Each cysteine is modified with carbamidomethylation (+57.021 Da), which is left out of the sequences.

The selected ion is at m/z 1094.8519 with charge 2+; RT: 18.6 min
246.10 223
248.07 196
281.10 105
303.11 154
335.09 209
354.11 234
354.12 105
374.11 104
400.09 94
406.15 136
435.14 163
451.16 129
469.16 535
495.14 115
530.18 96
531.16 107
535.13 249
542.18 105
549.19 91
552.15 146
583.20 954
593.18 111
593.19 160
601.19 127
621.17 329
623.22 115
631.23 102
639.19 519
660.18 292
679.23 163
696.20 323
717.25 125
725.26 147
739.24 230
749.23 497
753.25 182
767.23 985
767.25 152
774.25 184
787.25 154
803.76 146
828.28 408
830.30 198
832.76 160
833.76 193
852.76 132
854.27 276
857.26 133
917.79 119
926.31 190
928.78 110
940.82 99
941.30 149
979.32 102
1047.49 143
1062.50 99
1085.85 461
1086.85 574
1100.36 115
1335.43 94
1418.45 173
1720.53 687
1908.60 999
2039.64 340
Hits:
- SCSCGSGASDM(ox)GGMGGMGGMGMM	0.80
- SCSCGSGASDMGGM(ox)GGMGGMGMM	0.20
Interpreted peaks under the best match:
b2	248.07
y2	281.10
y4	469.16
b4	495.14
b5	552.15
y6	583.20
b6-H2O	621.17
b6	639.19
b7	696.20
a8	739.24
b8-H2O	749.23
b8	767.25
y9	828.28
b9	854.27
precursor-H2O^2	1085.85
y14	1335.43
b15	1418.45
b19	1720.53
b21	1908.60
b22	2039.64

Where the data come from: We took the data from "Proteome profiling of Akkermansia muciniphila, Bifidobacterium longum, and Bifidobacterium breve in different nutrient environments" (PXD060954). The sample originates from Akkermansia muciniphila ATCC BAA-835. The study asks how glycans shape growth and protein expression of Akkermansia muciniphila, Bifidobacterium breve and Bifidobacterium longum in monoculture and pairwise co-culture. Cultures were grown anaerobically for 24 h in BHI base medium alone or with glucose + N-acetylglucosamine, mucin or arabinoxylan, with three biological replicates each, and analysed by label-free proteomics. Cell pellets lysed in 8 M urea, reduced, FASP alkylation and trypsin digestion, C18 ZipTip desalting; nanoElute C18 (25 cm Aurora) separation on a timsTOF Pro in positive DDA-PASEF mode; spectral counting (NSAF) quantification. Experimental condition: strain: ATCC BAA-835; treatment: monoculture; medium: BHI base medium; material: cell pellet; time: 24 h. The enzyme used for digestion was trypsin. Source instrument: timsTOF Pro.